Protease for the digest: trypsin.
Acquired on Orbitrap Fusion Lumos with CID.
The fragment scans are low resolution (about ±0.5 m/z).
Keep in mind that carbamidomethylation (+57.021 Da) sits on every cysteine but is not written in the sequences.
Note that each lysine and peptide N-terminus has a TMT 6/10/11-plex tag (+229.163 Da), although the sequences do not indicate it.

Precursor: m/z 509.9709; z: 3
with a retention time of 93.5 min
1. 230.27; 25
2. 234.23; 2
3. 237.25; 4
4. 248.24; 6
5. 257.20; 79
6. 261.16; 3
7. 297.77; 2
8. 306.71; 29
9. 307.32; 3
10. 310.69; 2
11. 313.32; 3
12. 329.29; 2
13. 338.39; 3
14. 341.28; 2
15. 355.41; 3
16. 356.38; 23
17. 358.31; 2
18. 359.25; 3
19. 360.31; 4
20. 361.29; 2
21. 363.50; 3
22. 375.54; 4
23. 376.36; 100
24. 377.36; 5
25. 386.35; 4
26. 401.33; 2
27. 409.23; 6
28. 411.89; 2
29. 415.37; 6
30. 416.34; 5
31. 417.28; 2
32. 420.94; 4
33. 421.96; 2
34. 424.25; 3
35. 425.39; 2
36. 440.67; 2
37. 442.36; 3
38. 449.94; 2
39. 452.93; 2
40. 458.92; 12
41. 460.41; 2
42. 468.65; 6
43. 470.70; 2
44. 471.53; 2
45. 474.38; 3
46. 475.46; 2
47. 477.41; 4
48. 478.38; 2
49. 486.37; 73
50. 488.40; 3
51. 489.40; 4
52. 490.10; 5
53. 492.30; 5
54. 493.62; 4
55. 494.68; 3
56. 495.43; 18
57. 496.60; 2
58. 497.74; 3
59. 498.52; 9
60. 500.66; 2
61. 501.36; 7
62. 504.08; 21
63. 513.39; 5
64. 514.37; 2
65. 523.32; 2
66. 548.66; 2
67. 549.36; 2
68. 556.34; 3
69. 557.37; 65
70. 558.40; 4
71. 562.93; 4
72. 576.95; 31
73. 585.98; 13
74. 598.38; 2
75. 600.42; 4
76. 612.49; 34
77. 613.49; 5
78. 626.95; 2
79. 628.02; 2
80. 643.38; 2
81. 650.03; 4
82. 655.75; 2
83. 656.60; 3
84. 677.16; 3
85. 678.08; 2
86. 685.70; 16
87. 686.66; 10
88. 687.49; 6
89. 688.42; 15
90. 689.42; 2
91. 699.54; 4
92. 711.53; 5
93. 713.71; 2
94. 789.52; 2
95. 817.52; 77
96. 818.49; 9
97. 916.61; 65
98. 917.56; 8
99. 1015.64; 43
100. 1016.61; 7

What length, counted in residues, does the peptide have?
Residues: 9.

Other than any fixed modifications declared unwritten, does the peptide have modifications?
None.

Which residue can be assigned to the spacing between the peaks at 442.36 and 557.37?
Gap: 115.01 | Match: aspartate (D) | Residue mass: 115.03

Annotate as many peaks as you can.
y1 +K at 376.36 | y2 +H at 513.39 | y2²⁺ at 257.20 | y3 +V at 612.49 | y3²⁺ at 306.71 | y4 +V at 711.53 | y4²⁺ at 356.38 | y6²⁺ +ME at 486.37 | y8²⁺ +LD at 600.42 | b1 +V at 329.29 | b2 +L at 442.36 | b3 +D at 557.37 | b4 +M at 688.42 | b5 +E at 817.52 | b6 +V at 916.61 | b6²⁺ at 458.92 | b7 +V at 1015.64 | b8²⁺ +H at 576.95 | y1-H2O at 358.31 | y2-H2O at 495.43 | prec-H2O³⁺ at 504.08 | y1 13C at 377.36 | y2-H2O 13C at 496.60 | y2 13C at 514.37 | b3 13C at 558.40 | y3 13C at 613.49 | b4 13C at 689.42 | b5 13C at 818.49 | b6 13C at 917.56 | b7 13C at 1016.61

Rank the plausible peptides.
- VLDMEVVHK	99%

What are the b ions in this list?
b1, b2, b3, b4, b5, b6, b7 and b8.